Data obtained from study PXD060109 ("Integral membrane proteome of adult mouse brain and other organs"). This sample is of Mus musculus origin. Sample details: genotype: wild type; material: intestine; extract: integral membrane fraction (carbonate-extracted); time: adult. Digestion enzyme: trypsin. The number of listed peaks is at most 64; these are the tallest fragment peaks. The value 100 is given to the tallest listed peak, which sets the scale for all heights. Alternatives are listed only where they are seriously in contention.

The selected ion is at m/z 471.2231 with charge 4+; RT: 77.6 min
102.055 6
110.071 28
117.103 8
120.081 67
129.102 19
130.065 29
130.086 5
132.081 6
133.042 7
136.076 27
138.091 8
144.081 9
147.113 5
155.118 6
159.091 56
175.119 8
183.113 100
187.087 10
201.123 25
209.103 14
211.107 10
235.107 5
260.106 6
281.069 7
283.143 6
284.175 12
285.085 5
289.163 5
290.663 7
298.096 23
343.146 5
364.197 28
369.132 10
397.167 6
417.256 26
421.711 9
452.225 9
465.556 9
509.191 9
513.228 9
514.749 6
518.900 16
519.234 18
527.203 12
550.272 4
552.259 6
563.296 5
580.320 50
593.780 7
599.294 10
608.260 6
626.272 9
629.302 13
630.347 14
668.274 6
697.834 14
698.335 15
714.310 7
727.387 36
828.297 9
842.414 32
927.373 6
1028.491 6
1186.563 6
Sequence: EVVC[Carbamidomethyl]HASAWDFYNRK
Estimated probability: 99%
Modified residues: carbamidomethylation on C4; Calculated mass: 1880.8628 Da; Error: +0.3 ppm; Explained intensity: 65%; Taxon: Mus musculus; Precursor neutral mass: 1880.863 Da
Explained peaks: 102.06 a1 | 110.07 immonium H | 120.08 immonium F | 129.10 y1-H2O | 130.09 y1-NH3 | 133.04 immonium C(cam) | 136.08 immonium Y | 147.11 y1 | 159.09 immonium W | 201.12 a2 | 209.10 internal HA | 211.11 b2-H2O | 260.11 internal VC[Carbamidomethyl] | 290.66 y4(2+) | 298.10 internal C[Carbamidomethyl]H | 364.20 y5(2+) | 369.13 internal C[Carbamidomethyl]HA | 397.17 internal VC[Carbamidomethyl]H | 417.26 y3 | 421.71 y6(2+) | 465.56 y11(3+) | 514.75 y7(2+) | 518.90 y12(3+) | 519.23 y12(3+)+i | 550.27 y8(2+) | 563.30 y4-NH3 | 580.32 y4 | 593.78 y9(2+) | 629.30 y10(2+) | 697.83 y11(2+) | 698.34 y11(2+)+i | 727.39 y5 | 842.41 y6 | 1028.49 y7 | 1186.56 y9